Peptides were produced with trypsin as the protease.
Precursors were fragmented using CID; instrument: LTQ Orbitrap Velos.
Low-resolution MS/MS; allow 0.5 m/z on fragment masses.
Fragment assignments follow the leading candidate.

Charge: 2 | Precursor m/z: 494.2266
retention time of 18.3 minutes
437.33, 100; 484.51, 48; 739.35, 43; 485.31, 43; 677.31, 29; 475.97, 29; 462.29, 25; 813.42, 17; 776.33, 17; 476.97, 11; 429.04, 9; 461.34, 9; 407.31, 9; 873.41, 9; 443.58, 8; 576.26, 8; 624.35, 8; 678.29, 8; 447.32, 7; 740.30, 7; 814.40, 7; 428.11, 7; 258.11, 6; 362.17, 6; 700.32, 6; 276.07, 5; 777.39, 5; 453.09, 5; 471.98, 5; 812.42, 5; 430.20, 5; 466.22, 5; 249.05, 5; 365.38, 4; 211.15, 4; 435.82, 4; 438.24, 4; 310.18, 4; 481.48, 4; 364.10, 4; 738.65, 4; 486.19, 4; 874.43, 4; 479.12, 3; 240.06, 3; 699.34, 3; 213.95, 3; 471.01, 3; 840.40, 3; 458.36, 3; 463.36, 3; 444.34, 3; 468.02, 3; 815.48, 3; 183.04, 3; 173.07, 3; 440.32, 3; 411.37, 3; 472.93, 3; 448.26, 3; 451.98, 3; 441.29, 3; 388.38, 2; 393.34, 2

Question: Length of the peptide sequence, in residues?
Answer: 8 residues.

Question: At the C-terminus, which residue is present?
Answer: K (lysine).

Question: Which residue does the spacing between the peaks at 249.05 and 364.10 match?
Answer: For a gap of 115.05, the match is aspartate (D), with residue mass 115.03.

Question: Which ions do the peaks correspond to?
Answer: 739.35 y6, 813.42 a7, 461.34 y4, 443.58 y7(2+), 624.35 y5, 740.30 b6, 362.17 y3, 249.05 b2, 364.10 b3

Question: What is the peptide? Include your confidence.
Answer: TM[+15.9949]DYVNTK - firm, 99%

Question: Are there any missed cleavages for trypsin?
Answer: Count: 0.

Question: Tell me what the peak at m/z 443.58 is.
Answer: At m/z 443.58: y7(2+), corresponding to the last 7 residues (MDYVNTK), charge 2+.